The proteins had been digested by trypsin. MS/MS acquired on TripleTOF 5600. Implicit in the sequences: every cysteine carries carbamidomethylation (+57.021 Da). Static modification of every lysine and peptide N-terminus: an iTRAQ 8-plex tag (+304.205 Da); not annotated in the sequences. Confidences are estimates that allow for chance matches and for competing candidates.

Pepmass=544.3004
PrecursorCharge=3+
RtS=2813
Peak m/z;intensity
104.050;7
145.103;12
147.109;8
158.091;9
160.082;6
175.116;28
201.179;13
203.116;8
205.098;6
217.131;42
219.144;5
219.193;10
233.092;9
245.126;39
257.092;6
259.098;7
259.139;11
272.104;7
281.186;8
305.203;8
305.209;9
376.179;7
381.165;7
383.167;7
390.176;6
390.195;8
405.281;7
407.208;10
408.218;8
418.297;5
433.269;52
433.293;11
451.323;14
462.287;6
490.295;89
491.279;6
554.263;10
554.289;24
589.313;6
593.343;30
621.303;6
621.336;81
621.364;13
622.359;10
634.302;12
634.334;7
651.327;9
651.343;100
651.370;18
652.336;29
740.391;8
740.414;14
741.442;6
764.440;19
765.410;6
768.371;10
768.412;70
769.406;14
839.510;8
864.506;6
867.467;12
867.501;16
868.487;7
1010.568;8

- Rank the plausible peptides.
  1. QGMFVIPFMTR | 0.99

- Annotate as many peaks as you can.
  {"y1 +R": 175.116, "y3 +MT": 407.208, "y5 +PF": 651.327, "y8 +FVI": 1010.568, "b1 +Q": 433.269, "b2 +G": 490.295, "b3 +M": 621.336, "b4 +F": 768.412, "b5 +V": 867.467, "y1-17": 158.091, "y2-17": 259.139, "y3-17": 390.176, "y5-17": 634.302, "a1": 405.281, "a3": 593.343}

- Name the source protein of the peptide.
  Photosystem II CP47 reaction center protein (psbB, A0A191UJ98), residues 58 to 68; number of other genes with the same peptide: 7.

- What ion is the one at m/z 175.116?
  That peak, m/z 175.116, is y1: the last residue (R), charge 1+.

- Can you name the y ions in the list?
  y1, y3, y5 and y8.

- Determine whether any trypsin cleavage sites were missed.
  No missed cleavages.